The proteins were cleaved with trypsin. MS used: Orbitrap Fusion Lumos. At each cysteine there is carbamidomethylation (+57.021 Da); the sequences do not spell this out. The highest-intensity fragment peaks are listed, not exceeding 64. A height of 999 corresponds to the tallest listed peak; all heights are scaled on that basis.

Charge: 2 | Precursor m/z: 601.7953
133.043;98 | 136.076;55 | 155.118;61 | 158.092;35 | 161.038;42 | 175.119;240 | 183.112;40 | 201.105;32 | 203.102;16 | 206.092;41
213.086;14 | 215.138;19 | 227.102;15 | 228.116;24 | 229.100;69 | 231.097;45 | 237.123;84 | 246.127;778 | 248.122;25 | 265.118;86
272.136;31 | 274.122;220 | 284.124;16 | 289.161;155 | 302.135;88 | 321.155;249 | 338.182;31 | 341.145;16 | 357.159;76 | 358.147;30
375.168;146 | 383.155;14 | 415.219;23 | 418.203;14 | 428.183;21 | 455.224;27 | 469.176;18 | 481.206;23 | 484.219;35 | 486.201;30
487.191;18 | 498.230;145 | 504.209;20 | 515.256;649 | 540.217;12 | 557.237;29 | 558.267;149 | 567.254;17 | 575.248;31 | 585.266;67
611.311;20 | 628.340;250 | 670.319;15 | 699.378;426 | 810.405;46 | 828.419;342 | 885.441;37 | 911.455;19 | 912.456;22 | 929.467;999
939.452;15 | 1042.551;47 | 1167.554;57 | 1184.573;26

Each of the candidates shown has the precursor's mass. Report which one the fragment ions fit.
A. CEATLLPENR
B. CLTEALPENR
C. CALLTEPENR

Best fit: B

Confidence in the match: near certain, 99%
Assignments:
y1 175.119
y2 289.161
y3 418.203
y4 515.256
y5 628.340
y6 699.378
y7 828.419
y8 929.467
y9 1042.551
b2 274.122
b3 375.168
b4 504.209
b5 575.248
y1-NH3 158.092
y2-NH3 272.136
y4-NH3 498.230
y5-NH3 611.311
y7-H2O 810.405
y8-H2O 911.455
b3-H2O 357.159
b4-H2O 486.201
b5-H2O 557.237
b6-H2O 670.319
a1 133.043
a2 246.127
int. TE-CO 203.102
int. TE-H2O 213.086
int. LT 215.138
int. PE 227.102
int. TE 231.097
int. TEA-H2O 284.124
int. TEA 302.135
int. PEN 341.145
int. LTEA 415.219
y8-H2O iso1 912.456